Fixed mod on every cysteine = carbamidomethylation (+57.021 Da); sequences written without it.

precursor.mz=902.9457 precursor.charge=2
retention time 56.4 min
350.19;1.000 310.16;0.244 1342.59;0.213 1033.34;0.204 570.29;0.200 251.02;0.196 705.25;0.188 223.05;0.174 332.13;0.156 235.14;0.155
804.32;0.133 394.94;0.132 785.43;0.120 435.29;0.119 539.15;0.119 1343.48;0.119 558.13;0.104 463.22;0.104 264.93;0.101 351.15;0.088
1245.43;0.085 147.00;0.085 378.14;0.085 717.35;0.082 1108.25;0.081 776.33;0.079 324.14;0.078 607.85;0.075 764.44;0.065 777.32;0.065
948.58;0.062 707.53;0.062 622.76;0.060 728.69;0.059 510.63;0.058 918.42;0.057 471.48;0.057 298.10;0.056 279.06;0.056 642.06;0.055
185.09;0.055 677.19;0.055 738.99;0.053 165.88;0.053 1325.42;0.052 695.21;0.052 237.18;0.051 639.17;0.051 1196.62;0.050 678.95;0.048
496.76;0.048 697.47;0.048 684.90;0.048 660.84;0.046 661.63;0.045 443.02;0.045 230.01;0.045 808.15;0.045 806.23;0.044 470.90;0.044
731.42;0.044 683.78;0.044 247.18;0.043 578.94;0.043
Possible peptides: {"LVHLPHCYFVNDYK": "99%"}
Modifications: only the fixed ones
Elemental formula: C85H121N21O21S
Theoretical neutral mass: 1803.8767 Da
Mass error: +0.1 ppm
Intensity explained: 42%
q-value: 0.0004
Neutral mass: 1803.877 Da
Order taken from the database: L1-H3, C7-Y8, F9-V10, N11-D12
Assignments:
147.00: y(1)
185.09: a(2)
310.16: y(2)
332.13: b(3)-H2O
350.19: b(3)
351.15: b(3) iso1
435.29: a(4)
463.22: b(4)
539.15: y(4)
697.47: b(6)
785.43: y(6)
1108.25: y(8)
1245.43: y(9)
1325.42: y(10)-NH3
1342.59: y(10)
1343.48: y(10) iso1

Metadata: Species: Arabidopsis thaliana. GFP-Trap immunoprecipitation of SPT–sYFP from inflorescence buds, SDS-PAGE, in-gel trypsin digestion; nanoLC-MS/MS on C18 (HSS T3) with Orbitrap Eclipse/Fusion, positive mode, DDA with HCD MS2 in ion trap. Recorded for this sample: material: inflorescence. The digest was prepared with trypsin. MS2 fragmentation method: HCD. Fragment masses are of low resolution, good to about 0.5 m/z.